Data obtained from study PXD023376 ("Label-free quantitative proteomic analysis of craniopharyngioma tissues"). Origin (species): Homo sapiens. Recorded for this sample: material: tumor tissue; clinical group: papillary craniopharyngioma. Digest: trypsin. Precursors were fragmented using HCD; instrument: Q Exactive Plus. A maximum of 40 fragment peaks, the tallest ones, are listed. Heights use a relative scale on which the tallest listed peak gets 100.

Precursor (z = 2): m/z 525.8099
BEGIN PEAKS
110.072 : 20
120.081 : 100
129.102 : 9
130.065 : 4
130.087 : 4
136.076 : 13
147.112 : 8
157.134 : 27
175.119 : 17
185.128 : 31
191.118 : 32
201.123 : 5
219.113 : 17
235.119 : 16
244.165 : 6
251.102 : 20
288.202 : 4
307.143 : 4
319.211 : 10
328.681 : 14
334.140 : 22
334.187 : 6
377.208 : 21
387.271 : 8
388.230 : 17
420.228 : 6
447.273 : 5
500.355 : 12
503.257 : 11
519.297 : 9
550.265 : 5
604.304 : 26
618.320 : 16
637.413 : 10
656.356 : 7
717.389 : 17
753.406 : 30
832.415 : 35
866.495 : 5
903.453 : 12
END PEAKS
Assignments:
* 147.112 = y1 +K
* 307.143 = y2 +C(+57.02)
* 420.228 = y3 +L
* 519.297 = y4 +V
* 656.356 = y5 +H
* 328.681 = y5++
* 753.406 = y6 +P
* 377.208 = y6++
* 866.495 = y7 +L
* 185.128 = b2 +AL
* 129.102 = y1-H2O
* 130.087 = y1-NH3
* 157.134 = a2
* 334.187 = int. PHV
* 447.273 = int. LPHV
* 110.072 = imm. H
Likeliest peptide: ALLPHVLC(+57.02)K (almost certain)
Mods: carbamidomethylation on C8; Elemental formula: C48H83N13O11S; Share of listed intensity explained: 32%; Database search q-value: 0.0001; Measured neutral mass: 1049.605 Da; Order not fixed by the main ion series: A1-L2
Likely co-fragmented peptide: FADLTDAAAR (2+), giving y1 175.119, b2 219.113, b3 334.140, y4 388.230, y5 503.257, y6 604.304, y7 717.389, y8 832.415, y9 903.453